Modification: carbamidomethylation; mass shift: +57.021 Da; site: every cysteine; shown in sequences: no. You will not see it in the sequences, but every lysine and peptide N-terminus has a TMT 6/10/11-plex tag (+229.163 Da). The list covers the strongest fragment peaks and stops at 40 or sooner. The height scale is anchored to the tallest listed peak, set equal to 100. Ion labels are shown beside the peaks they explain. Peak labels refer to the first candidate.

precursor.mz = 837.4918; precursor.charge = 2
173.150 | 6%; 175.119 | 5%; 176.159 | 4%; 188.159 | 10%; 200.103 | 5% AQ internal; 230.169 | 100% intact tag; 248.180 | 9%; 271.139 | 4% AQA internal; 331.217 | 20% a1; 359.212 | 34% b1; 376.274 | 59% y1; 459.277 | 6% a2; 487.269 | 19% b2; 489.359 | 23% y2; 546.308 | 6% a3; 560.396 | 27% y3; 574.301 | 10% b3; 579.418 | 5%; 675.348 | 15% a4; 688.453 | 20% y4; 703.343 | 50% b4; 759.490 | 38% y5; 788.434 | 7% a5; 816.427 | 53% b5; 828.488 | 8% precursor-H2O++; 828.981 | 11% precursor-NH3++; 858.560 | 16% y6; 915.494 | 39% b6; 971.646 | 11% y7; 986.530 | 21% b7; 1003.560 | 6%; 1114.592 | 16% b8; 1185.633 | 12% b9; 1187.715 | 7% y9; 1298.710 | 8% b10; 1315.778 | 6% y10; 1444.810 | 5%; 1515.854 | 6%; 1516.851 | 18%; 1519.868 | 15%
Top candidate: EQSELVAQALK (prob. 99%)
Elemental formula: C68[13C]8H130N16[15N]2O23 | Calculated monoisotopic mass: 1672.9765 Da | Intensity explained: 88% | Bonds covered: 10 of 10 | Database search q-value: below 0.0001 | Protein match: DnaJ heat shock protein family (Hsp40) member C13 (Dnajc13, D4AFX7) | Location: 2125-2135 | Taxon: Mus musculus | Measured neutral mass: 1672.969 Da | Order taken from the database: none

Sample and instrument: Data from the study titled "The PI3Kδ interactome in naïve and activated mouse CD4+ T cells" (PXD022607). Organism(s): Mus musculus. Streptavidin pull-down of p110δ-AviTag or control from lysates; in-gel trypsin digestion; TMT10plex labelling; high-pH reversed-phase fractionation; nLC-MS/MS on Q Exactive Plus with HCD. Proteins were cut into peptides with trypsin. Which instrument and fragmentation? Q Exactive Plus and HCD.